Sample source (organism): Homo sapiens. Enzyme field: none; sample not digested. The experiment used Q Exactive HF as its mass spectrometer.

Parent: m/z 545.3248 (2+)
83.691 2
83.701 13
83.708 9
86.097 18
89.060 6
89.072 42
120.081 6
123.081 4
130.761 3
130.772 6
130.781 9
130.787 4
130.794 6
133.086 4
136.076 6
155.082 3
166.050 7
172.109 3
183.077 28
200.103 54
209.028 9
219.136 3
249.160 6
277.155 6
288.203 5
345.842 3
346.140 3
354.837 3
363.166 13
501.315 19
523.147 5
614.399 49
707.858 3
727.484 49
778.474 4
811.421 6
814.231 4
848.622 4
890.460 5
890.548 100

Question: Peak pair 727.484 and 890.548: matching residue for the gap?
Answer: The spacing comes out at 163.064. That corresponds to tyrosine (Y), residue mass 163.063.

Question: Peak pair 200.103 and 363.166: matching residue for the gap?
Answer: A gap of 163.063 fits tyrosine (Y), residue mass 163.063.

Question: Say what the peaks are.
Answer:
mz,ion
288.203,y2+ +RL
501.315,y4+ +NV
614.399,y5+ +I
727.484,y6+ +L
890.548,y7+ +Y
200.103,b2+ +AQ
363.166,b3+ +Y
183.077,b2-NH3+
346.140,b3-NH3+
172.109,a2+
249.160,internal-YL-CO
277.155,internal-YL
86.097,L/I immonium
136.076,Y immonium

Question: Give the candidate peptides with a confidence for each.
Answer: AQYLINVRL
Conf.: very high, 99%